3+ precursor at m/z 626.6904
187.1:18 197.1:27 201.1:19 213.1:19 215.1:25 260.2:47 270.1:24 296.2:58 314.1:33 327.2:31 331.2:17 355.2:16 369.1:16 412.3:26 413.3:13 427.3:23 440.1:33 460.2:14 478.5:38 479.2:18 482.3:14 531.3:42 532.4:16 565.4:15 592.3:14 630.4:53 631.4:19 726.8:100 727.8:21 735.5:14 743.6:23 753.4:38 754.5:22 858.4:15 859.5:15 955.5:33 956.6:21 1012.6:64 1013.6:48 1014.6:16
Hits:
  ITVLPGDGIGPDIVAEALK (confidence 99%)
Modified residues: none
Error: -0.9 ppm
Explained intensity: 73%
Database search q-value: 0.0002
Protein: 3-isopropylmalate dehydrogenase (leuB, B8I4G2)
Residues: 5-23
Peak labels:
* 187.1 = a2
* 197.1 = b2-H2O
* 215.1 = b2
* 260.2 = y2
* 296.2 = b3-H2O
* 314.1 = b3
* 331.2 = y3
* 427.3 = b4
* 460.2 = y4
* 478.5 = y9++
* 531.3 = y5
* 532.4 = y5 isotope
* 592.3 = y12++
* 630.4 = y6
* 631.4 = y6 isotope
* 726.8 = y15++
* 735.5 = b8-H2O
* 743.6 = y7
* 753.4 = b8
* 754.5 = b8 isotope
* 858.4 = y8
* 955.5 = y9
* 956.6 = y9 isotope
* 1012.6 = y10
* 1013.6 = y10 isotope

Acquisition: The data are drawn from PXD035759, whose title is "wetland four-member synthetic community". A four-species synthetic wetland community (cellulolytic fermenter, sulfate reducer, hydrogenotrophic and acetoclastic methanogens) was grown on cellulose for 7 days, with or without daily sulfate addition, to study cross-feeding and the response to sulfate intrusion. Cell pellets lysed in SDS/DTT buffer at 60 °C, TCA/acetone precipitation, filter-aided sample preparation with Trypsin/LysC digestion; 2D-LC-MS/MS, label-free, on an Orbitrap instrument. The sample: organism: Ruminiclostridium cellulolyticum + Desulfovibrio vulgaris + Methanospirillum hungatei + Methanosaeta concilii; strain: H10 + Hildenborough + JF-1 + GP6; material: cells (quad-culture cell pellet); medium: modified VM medium with 10 g/L cellulose. Digestion: trypsin. Spectra were recorded on LTQ Orbitrap Elite using HCD fragmentation. Low-resolution MS/MS; allow 0.5 m/z on fragment masses.